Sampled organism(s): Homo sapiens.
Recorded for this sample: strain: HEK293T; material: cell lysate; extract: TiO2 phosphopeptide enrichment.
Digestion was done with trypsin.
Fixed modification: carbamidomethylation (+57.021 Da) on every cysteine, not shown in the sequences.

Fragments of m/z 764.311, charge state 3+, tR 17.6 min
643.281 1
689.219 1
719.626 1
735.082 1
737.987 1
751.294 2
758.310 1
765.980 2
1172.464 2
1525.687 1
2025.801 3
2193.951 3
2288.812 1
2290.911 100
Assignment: HQHMHDRDDLY[+79.9663]AEQMER 60%
Peak assignments: 2025.801 (y15), 1172.464 (b9), 643.281 (b10++), 758.310 (precursor-H2O+++), 2290.911 (precursor)